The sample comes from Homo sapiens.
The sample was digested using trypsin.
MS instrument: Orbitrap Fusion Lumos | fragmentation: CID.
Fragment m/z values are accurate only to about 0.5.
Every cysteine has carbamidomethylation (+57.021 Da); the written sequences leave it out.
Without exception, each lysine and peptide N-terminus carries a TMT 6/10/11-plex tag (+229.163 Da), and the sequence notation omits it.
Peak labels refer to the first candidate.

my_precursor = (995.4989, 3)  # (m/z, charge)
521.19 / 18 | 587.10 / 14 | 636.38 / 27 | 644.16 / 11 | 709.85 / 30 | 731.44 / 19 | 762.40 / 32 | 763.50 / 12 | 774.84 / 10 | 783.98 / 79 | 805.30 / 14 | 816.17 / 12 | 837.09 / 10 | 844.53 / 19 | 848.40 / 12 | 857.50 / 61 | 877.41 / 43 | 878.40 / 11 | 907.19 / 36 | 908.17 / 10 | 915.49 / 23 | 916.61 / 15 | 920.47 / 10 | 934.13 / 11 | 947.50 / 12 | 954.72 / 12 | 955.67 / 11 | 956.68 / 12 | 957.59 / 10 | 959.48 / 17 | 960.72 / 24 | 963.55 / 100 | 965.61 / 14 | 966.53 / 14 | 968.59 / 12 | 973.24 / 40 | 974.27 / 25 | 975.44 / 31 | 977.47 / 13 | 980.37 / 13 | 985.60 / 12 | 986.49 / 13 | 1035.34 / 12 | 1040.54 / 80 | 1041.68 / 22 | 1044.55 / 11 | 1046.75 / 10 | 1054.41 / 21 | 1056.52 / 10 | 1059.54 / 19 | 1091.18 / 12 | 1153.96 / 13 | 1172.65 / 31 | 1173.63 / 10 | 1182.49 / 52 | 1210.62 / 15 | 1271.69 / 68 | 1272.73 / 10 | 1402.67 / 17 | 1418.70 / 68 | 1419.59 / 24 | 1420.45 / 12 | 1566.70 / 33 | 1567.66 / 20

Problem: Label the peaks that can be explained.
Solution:
762.40  y(4)
877.41  y(5)
1040.54  y(6)
1210.62  y(8)
1566.70  y(12)
783.98  y(12)²⁺
857.50  y(13)²⁺
907.19  y(14)²⁺
963.55  y(15)²⁺
1035.34  y(17)²⁺
731.44  b(4)
915.49  b(6)
1059.54  b(8)
1172.65  b(9)
1271.69  b(10)
1418.70  b(11)
709.85  b(11)²⁺
816.17  b(13)²⁺
973.24  b(17)²⁺
1054.41  b(18)²⁺
774.84  y(12)-H2O²⁺
844.53  b(5) or b(14)²⁺
763.50  y(4) iso1
878.40  y(5) iso1
1041.68  y(6) iso1
1173.63  b(9) iso1
1272.73  b(10) iso1
1419.59  b(11) iso1
1567.66  y(12) iso1

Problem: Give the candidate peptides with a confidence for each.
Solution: VLECLASGIVM(+15.99)PDGSGIYDPCEK
Confidence: 99%

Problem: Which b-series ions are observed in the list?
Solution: b4, b6, b8, b9, b10, b11, b13, b17 and b18.

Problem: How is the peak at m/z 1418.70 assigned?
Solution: m/z 1418.70 is identified as b(11), representing the first 11 residues (VLECLASGIVM), charge 1+.

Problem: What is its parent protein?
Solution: Interleukin enhancer-binding factor 3 (ILF3, Q12906), residues 275 to 297.

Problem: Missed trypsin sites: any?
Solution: No missed sites.